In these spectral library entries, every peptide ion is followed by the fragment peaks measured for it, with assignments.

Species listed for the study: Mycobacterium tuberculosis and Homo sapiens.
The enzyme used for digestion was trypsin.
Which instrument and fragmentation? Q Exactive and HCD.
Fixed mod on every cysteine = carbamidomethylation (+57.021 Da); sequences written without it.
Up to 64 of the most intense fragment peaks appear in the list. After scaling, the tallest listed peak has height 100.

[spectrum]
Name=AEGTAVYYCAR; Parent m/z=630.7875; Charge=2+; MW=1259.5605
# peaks
[101.072, 5]
[110.071, 8]
[115.087, 27]
[120.081, 17]
[125.467, 6]
[129.102, 29]
[133.043, 8] imm. C(cam)
[136.076, 100] imm. Y
[141.102, 7]
[143.082, 33]
[143.118, 4] int. AV-CO
[145.097, 7]
[147.113, 6]
[155.081, 8]
[157.134, 15]
[158.092, 7] y1-NH3
[159.092, 6]
[169.097, 14]
[171.077, 7]
[171.112, 6] int. AV
[173.092, 16] a2
[175.119, 56] y1
[185.128, 15]
[186.124, 8]
[187.071, 4] int. EG
[189.087, 5]
[199.072, 20]
[199.108, 7]
[217.080, 12]
[226.119, 6]
[233.092, 6]
[242.113, 5]
[244.129, 6]
[244.165, 15]
[258.108, 19] b3
[270.108, 36] int. EGT-H2O
[288.121, 13] int. EGT
[299.137, 5] int. YY-CO
[324.100, 6] int. YC
[327.132, 6] int. YY
[341.145, 21] b4-H2O
[359.156, 17] b4
[385.709, 4]
[389.159, 14] y3-NH3
[406.186, 5] y3
[470.742, 25]
[499.921, 5]
[501.836, 7]
[501.898, 5]
[569.248, 40] y4
[570.338, 5]
[732.314, 100] y5
[759.411, 5]
[770.412, 15]
[827.427, 7]
[831.382, 84] y6
[861.462, 4]
[902.419, 37] y7
[940.483, 26]
[960.040, 4]
[961.509, 15]
[1003.452, 7]
[1118.481, 18]
[1130.592, 6]
Chance of being right: 99%

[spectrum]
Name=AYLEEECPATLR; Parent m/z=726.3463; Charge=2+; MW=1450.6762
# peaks
[101.071, 6]
[106.978, 4]
[109.842, 4]
[120.081, 29]
[125.528, 7]
[125.536, 6]
[128.792, 4]
[129.102, 21]
[130.087, 4]
[133.043, 14] imm. C(cam)
[136.076, 93] imm. Y
[147.113, 7]
[158.093, 6] y1-NH3
[169.097, 4] int. PA
[175.119, 46] y1
[183.150, 4]
[187.145, 7] int. TL-CO
[207.113, 100] a2
[215.103, 7]
[215.139, 34] int. TL
[216.097, 4]
[235.108, 83] b2
[240.134, 5]
[243.133, 27] int. LE
[244.094, 4]
[244.130, 8]
[249.160, 8]
[272.173, 9]
[288.204, 9] y2
[290.078, 5]
[313.151, 4]
[341.146, 7]
[348.190, 7] b3
[372.174, 6] int. LEE
[389.250, 6] y3
[402.247, 5]
[451.459, 5]
[502.117, 9]
[557.343, 54] y5
[558.336, 6]
[690.307, 22]
[691.333, 24]
[692.349, 6]
[717.370, 55] y6
[844.421, 5]
[846.417, 57] y7
[847.410, 20]
[861.444, 35]
[907.286, 5]
[957.457, 6] y8-H2O
[960.556, 19]
[961.572, 5]
[975.460, 68] y8
[992.480, 35]
[993.504, 11]
[1086.488, 9] y9-H2O
[1104.501, 89] y9
[1217.581, 33] y10
Chance of being right: 99%

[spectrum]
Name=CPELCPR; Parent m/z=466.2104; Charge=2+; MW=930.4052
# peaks
[101.071, 10]
[102.002, 7]
[112.087, 10] imm. R-NH3
[115.087, 8]
[116.071, 10]
[120.081, 52]
[125.598, 8]
[125.610, 8]
[129.066, 8]
[129.102, 46]
[130.086, 8]
[133.043, 63] a1
[136.076, 46]
[139.087, 13]
[141.103, 8]
[143.118, 12]
[144.011, 9]
[147.112, 29]
[158.093, 13] y1-NH3
[171.112, 9]
[173.129, 21]
[175.119, 57] y1
[183.113, 7]
[185.165, 9]
[187.145, 7]
[193.098, 7]
[199.108, 25] int. PE-CO
[201.124, 33]
[213.070, 44]
[215.085, 10]
[215.140, 10]
[227.103, 13] int. PE
[230.096, 8] a2
[232.111, 39]
[241.065, 20]
[244.165, 33]
[255.145, 23] y2-NH3
[258.092, 7] b2
[272.172, 26] y2
[280.073, 7]
[331.197, 11]
[370.105, 7]
[386.195, 51] y6++
[387.132, 13] b3
[406.842, 7]
[432.205, 39] y3
[444.256, 7]
[445.191, 11]
[457.203, 27] precursor-H2O++
[502.425, 13]
[524.294, 12]
[545.287, 74] y4
[602.325, 7]
[616.361, 9]
[644.348, 12]
[656.315, 25] y5-H2O
[659.364, 46]
[672.383, 44]
[674.329, 100] y5
[687.356, 42]
[718.370, 8]
[731.397, 7]
[733.424, 7]
[771.376, 53] y6
Chance of being right: 99%

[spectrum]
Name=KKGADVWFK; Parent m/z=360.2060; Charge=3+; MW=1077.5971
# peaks
[101.071, 3]
[103.055, 7]
[110.072, 28]
[112.087, 4]
[116.071, 4]
[120.081, 100] imm. F
[127.087, 3]
[129.102, 45] b2++
[130.065, 15]
[130.086, 19] y1-NH3
[132.081, 7]
[136.076, 8]
[141.102, 3]
[147.113, 27] y1
[158.092, 5]
[159.092, 43] imm. W
[159.111, 4]
[170.060, 8]
[173.128, 5]
[175.119, 21]
[183.628, 3]
[186.124, 3] int. KG
[187.087, 5]
[187.107, 5]
[197.644, 3]
[206.139, 3]
[219.129, 7]
[225.098, 3]
[232.121, 6] y3-NH3++
[233.129, 3]
[233.164, 10]
[234.127, 5]
[242.131, 3] b5-NH3++
[244.091, 3] int. GAD
[259.141, 4]
[269.155, 5]
[276.170, 7] y2-H2O
[277.668, 6]
[286.154, 4] int. VW
[286.182, 4]
[289.133, 8]
[294.181, 25] y2
[298.169, 4]
[306.159, 11] int. WF-CO
[307.174, 9]
[322.114, 4]
[326.184, 3]
[334.155, 3] int. WF
[355.159, 3]
[368.228, 3] b4-NH3
[372.187, 8] int. KGAD
[389.251, 5]
[408.204, 6]
[435.239, 3]
[451.229, 5]
[464.229, 3]
[473.232, 3]
[476.283, 18]
[480.260, 11] y3
[483.256, 8] b5-NH3
[500.283, 5] b5
[506.277, 4]
[550.298, 5]
[613.342, 5]
Chance of being right: 99%